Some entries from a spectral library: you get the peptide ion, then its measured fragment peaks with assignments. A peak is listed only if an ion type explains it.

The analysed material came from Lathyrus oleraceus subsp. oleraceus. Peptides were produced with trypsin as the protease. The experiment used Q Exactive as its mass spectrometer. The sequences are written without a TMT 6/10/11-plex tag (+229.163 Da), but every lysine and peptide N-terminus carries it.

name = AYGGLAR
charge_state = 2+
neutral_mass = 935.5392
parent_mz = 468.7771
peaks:
  112.087: 100 <imm(R-NH3)>
  136.076: 182 <imm(Y)>
  158.092: 259 <y1-NH3>
  175.119: 600 <y1>
  228.135: 84 <internal-GGL>
  230.170: 522 <intact tag>
  273.212: 178 <a1>
  278.114: 157 <internal-YGG>
  299.171: 58 <internal-GGLA>
  301.207: 274 <b1>
  464.271: 127 <b2>
  473.283: 143 <y5>
  521.293: 266 <b3>
  550.319: 98 <a4>
  578.314: 999 <b4>
  636.347: 122 <y6>
  663.403: 461 <a5>
  691.399: 339 <b5>
  762.435: 61 <b6>
  936.546: 622 <precursor>
Confidence: 0.99

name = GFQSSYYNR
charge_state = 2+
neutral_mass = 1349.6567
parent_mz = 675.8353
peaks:
  112.087: 130 <imm(R-NH3)>
  120.081: 213 <imm(F)>
  136.076: 950 <imm(Y)>
  158.092: 133 <y1-NH3>
  175.119: 534 <y1>
  230.170: 999 <intact tag>
  259.197: 95 <a1>
  272.135: 167 <y2-NH3>
  287.192: 277 <b1>
  289.162: 85 <y2>
  406.265: 195 <a2>
  434.261: 253 <b2>
  534.324: 81 <a3>
  562.318: 304 <b3>
  615.289: 84 <y4>
  631.339: 79 <b4-H2O>
  649.350: 254 <b4>
  702.324: 90 <y5>
  708.387: 206 <a5>
  718.372: 311 <b5-H2O>
  736.383: 472 <b5>
  789.352: 134 <y6>
  871.449: 266 <a6>
  899.452: 288 <b6>
  1350.663: 545 <precursor>
Confidence: 0.99

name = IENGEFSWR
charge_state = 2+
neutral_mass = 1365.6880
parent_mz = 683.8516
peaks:
  120.081: 246 <imm(F)>
  158.092: 164 <y1-NH3>
  175.119: 494 <y1>
  230.170: 999 <intact tag>
  301.115: 89 <internal-ENG>
  315.259: 305 <a1>
  343.254: 219 <b1>
  344.171: 170 <y2-NH3>
  361.199: 102 <y2>
  472.296: 230 <b2>
  586.341: 125 <b3>
  595.298: 259 <y4>
  643.362: 272 <b4>
  744.409: 298 <a5>
  772.403: 674 <b5>
  878.381: 96 <y7-NH3>
  891.479: 134 <a6>
  895.405: 254 <y7>
  919.473: 218 <b6>
  988.495: 128 <b7-H2O>
  1024.448: 306 <y8>
  1366.694: 857 <precursor>
Confidence: 0.99

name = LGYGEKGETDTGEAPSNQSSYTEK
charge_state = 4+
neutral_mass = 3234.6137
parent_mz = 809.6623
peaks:
  136.076: 130 <imm(Y)>
  185.092: 56 <internal-PS>
  230.170: 383 <intact tag>
  281.124: 49 <internal-PSN-H2O>
  299.135: 70 <internal-PSN>
  315.259: 45 <a1>
  343.254: 75 <b1>
  376.276: 295 <y1>
  400.275: 45 <b2>
  427.193: 54 <internal-PSNQ>
  505.318: 243 <y2>
  563.341: 52 <b3>
  606.366: 402 <y3>
  749.403: 55 <b5>
  769.429: 173 <y4>
  856.461: 202 <y5>
  943.493: 172 <y6>
  1106.661: 98 <b6>
  1163.682: 49 <b7>
  1292.725: 186 <b8>
  1393.767: 67 <b9>
  1508.799: 690 <b10>
  1609.849: 127 <b11>
  1648.855: 48 <b12-H2O>
  1666.868: 359 <b12>
  1767.917: 490 <a13>
  1777.899: 116 <b13-H2O>
  1795.912: 999 <b13>
  1838.951: 128 <a14>
  1866.949: 409 <b14>
Confidence: 0.99